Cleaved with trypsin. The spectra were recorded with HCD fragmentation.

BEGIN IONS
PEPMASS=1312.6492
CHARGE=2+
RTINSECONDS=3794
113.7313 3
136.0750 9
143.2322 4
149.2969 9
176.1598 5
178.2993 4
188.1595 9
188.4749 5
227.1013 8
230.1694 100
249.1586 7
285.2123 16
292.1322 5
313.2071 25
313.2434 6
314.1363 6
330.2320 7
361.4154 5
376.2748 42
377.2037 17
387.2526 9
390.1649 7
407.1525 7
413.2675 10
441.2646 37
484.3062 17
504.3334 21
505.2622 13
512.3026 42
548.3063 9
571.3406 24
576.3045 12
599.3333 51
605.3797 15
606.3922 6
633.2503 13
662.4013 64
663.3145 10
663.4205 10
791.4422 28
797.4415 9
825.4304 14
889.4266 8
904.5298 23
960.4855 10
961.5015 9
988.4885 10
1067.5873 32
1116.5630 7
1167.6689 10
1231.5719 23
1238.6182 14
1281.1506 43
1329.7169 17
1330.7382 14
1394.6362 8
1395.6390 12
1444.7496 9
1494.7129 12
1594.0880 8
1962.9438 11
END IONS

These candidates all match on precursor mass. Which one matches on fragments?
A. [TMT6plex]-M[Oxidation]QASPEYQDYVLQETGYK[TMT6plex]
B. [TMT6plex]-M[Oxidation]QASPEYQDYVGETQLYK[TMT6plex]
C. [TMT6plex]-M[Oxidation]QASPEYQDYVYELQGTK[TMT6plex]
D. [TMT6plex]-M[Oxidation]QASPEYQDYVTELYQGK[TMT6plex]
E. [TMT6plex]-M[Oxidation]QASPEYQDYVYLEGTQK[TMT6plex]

E; [TMT6plex]-M[Oxidation]QASPEYQDYVYLEGTQK[TMT6plex]. b and y ions matched to peaks: 8 for A, 8 for B, 10 for C, 8 for D and 13 for E.

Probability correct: 0.99
Ion assignments: 376.27 -> y1, 504.33 -> y2, 605.38 -> y3, 662.40 -> y4, 791.44 -> y5, 904.53 -> y6, 1067.59 -> y7, 1329.72 -> y9, 1444.75 -> y10, 377.20 -> b1, 505.26 -> b2, 576.30 -> b3, 889.43 -> b6, 441.26 -> b2-CH4SO, 512.30 -> b3-CH4SO, 599.33 -> b4-CH4SO, 825.43 -> b6-CH4SO, 988.49 -> b7-CH4SO, 1231.57 -> b9-CH4SO, 1394.64 -> b10-CH4SO, 548.31 -> a3, 314.14 -> int. SPE, 390.16 -> int. PEY, 407.15 -> int. YQD, 633.25 -> int. PEYQD, 136.08 -> immonium Y, 230.17 -> cleaved tag, 1395.64 -> b10-CH4SO isotope